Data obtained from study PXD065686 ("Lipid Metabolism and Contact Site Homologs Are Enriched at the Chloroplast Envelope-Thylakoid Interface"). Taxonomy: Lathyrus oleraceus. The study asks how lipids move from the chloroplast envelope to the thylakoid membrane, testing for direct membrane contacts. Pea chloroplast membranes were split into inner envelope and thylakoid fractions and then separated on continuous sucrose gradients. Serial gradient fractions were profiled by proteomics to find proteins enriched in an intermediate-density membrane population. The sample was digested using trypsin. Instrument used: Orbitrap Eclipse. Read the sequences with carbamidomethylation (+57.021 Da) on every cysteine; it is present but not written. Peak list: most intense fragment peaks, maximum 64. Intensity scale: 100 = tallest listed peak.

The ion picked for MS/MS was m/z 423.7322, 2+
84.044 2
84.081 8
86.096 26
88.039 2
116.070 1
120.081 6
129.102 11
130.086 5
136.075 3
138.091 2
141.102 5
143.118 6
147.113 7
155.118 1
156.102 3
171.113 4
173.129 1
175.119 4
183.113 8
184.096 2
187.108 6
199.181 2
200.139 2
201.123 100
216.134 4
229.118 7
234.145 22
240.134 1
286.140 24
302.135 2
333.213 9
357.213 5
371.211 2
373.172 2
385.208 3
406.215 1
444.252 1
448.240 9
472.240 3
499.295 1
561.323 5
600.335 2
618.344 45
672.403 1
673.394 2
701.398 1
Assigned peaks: [(201.123, "a2"), (618.344, "y6"), (86.096, "imm L/I"), (286.140, "b3"), (234.145, "y2"), (129.102, "y1-H2O"), (448.240, "y4"), (333.213, "y3"), (84.081, "imm K-NH3"), (147.113, "y1"), (229.118, "b2"), (143.118, "int. LG-CO"), (187.108, "int. VS"), (130.086, "y1-NH3"), (357.213, "y7-H2O^2"), (561.323, "y5"), (216.134, "y2-H2O"), (171.113, "int. LG"), (385.208, "int. GLDV"), (88.039, "a1"), (600.335, "y6-H2O"), (302.135, "int. DVS")]
First choice: DLGLDVSK
Chance of being right: 99%
Mods: none
Calculated monoisotopic mass: 845.4494 Da
Intensity explained: 84%
Bond coverage: 6 of 7
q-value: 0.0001
Protein match: ACT domain-containing protein ACR (KIW84_066208, A0A9D4WHK6)
Residues: 111-118
Species: Pisum sativum
Measured neutral mass: 845.450 Da